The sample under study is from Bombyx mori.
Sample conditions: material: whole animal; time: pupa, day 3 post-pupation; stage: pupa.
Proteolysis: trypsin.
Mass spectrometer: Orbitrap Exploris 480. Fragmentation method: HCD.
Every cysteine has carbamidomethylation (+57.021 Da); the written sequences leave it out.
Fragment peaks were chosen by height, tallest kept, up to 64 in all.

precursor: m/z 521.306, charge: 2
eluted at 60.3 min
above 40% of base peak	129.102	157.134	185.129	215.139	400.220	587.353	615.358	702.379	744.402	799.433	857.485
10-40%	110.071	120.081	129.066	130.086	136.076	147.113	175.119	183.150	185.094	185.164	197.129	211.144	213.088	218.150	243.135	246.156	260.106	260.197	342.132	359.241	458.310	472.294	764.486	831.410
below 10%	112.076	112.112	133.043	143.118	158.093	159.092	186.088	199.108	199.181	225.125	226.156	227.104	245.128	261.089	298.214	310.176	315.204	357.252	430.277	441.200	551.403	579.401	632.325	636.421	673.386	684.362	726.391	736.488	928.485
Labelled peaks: {"y1 +R": 175.119, "y2 +A": 246.156, "y3 +L": 359.241, "y4 +A": 430.277, "y6 +GQ": 615.358, "y7 +E": 744.402, "y8 +L": 857.485, "b2 +AL": 185.129, "b3 +L": 298.214, "y1-NH3": 158.093, "y7-H2O": 726.391, "a2": 157.134}
Peptide: ALLEGQALAR
Reliability: secure
Modifications: none
Backbone bonds with an ion: 7 of 9
Neutral mass: 1040.597 Da
Stretches of unproven order: A1-L2, G5-Q6